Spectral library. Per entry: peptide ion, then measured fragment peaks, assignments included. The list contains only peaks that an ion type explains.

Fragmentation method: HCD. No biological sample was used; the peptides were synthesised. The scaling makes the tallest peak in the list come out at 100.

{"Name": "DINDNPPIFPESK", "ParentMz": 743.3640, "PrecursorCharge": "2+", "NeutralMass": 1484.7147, "ms2": [[147.11, 1, "y1"], [201.12, 11, "a2"], [229.12, 11, "b2"], [230.08, 6, "internal ND"], [234.14, 5, "y2"], [308.20, 3, "internal PPI"], [343.16, 10, "b3"], [344.12, 10, "internal NDN"], [363.19, 2, "y3"], [440.18, 2, "b4-H2O"], [441.17, 1, "internal NDNP"], [455.26, 4, "internal PPIF"], [457.75, 7, "y8++"], [458.19, 14, "b4"], [460.24, 65, "y4"], [514.78, 3, "y9++"], [544.24, 4, "a5"], [554.22, 2, "b5-H2O"], [555.20, 10, "b5-NH3"], [572.23, 32, "b5"], [589.30, 1, "y5-H2O"], [607.31, 32, "y5"], [620.30, 2, "y11-H2O++"], [620.80, 6, "y11-NH3++"], [629.31, 20, "y11++"], [652.26, 5, "b6-NH3"], [669.28, 4, "b6"], [685.85, 1, "y12++"], [734.36, 6, "p-H2O++"], [734.85, 22, "p-NH3++"], [817.45, 19, "y7"], [862.39, 7, "b8-NH3"], [879.42, 9, "b8"], [914.50, 100, "y8"], [1008.48, 2, "b9-H2O"], [1009.46, 9, "b9-NH3"], [1026.49, 19, "b9"], [1028.54, 17, "y9"], [1143.57, 10, "y10"], [1257.61, 7, "y11"]]}
Confidence in the match: 0.99